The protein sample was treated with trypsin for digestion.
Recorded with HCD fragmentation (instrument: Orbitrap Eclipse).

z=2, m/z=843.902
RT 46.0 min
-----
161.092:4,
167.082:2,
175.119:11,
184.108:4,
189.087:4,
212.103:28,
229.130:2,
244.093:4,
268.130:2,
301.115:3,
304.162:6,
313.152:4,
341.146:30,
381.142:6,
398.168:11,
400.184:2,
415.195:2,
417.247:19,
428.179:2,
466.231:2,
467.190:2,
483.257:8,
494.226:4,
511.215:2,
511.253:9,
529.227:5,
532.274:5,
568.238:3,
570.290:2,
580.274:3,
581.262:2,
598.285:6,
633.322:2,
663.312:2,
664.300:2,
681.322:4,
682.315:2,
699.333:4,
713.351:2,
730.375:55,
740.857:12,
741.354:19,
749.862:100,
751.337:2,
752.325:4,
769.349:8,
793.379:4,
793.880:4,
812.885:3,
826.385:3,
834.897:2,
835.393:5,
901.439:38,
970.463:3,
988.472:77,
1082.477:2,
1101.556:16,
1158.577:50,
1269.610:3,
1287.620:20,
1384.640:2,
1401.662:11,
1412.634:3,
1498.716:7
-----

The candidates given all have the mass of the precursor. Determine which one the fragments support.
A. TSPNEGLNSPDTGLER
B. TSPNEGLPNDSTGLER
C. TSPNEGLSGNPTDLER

Option C. For the b and y ions, the match counts are 15 for A, 15 for B and 19 for C.

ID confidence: very strong, 99%
Fragment ions:
175.119  y1
304.162  y2
417.247  y3
532.274  y4
633.322  y5
730.375  y6
901.439  y8
988.472  y9
1101.556  y10
1158.577  y11
1287.620  y12
1401.662  y13
1498.716  y14
749.862  y14++
793.379  y15++
189.087  b2
400.184  b4
529.227  b5
699.333  b7
713.351  y6-NH3
970.463  y9-H2O
1269.610  y12-H2O
1384.640  y13-NH3
740.857  y14-H2O++
741.354  y14-NH3++
268.130  b3-H2O
511.215  b5-H2O
568.238  b6-H2O
681.322  b7-H2O
161.092  a2
834.897  precursor-H2O++
835.393  precursor-NH3++
184.108  PN-CO internal
212.103  PN internal
244.093  NE internal
301.115  NEG internal
313.152  NPT internal
341.146  PNE internal
398.168  PNEG internal
428.179  SPNE internal
511.253  PNEGL internal
598.285  PNEGLS internal
793.880  y15++ 13C